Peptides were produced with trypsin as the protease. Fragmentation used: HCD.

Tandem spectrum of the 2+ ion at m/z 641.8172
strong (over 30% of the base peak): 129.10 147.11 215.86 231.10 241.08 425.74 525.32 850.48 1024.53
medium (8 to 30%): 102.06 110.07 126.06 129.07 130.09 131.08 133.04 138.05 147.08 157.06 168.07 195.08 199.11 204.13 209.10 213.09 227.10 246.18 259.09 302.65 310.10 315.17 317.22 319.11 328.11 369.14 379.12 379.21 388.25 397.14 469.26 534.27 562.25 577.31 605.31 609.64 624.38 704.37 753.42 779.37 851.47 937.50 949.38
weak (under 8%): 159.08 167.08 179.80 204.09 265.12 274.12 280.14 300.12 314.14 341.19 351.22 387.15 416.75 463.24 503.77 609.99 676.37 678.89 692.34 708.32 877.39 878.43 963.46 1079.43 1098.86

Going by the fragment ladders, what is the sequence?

A neutral mass of 1281.620 Da follows from the precursor at m/z 641.8172 with charge 2+.

Beginning at water plus a proton (19.018), read the y ions from the C-terminus:
y1 147.11: +128.09 = K
y2 246.18: +99.07 = V
y3 317.22: +71.04 = A
y4 388.25: +71.03 = A
y5 525.32: +137.07 = H
y6 624.38: +99.06 = V
y7 753.42: +129.04 = E
y8 850.48: +97.06 = P
y9 937.50: +87.02 = S
y10 1024.53: +87.03 = S
Last y -> MH+ (whole peptide): 258.10 = tentatively E + E

These singly charged ions give only part of the sequence: {258.10}SSPEVHAAVK.

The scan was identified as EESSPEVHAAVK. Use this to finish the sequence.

The gap of 258.10 is EE, calculated 258.085.
Its calculated mass is 1281.620 Da, and the precursor gives 1281.620.

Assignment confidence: confident, 99%
Peak assignments: 102.06 -> a1, 110.07 -> Imm-H, 129.10 -> y1-H2O, 130.09 -> y1-NH3, 147.11 -> y1, 199.11 -> PE-CO internal, 209.10 -> HA internal, 227.10 -> PE internal, 231.10 -> a2, 241.08 -> b2-H2O, 246.18 -> y2, 259.09 -> b2, 280.14 -> HAA internal, 314.14 -> SPE internal, 317.22 -> y3, 328.11 -> b3-H2O, 379.21 -> VHAA internal, 388.25 -> y4, 425.74 -> y8++, 469.26 -> y9++, 503.77 -> y10-H2O++, 525.32 -> y5, 534.27 -> PEVHA internal, 605.31 -> PEVHAA internal, 624.38 -> y6, 753.42 -> y7, 850.48 -> y8, 937.50 -> y9, 1024.53 -> y10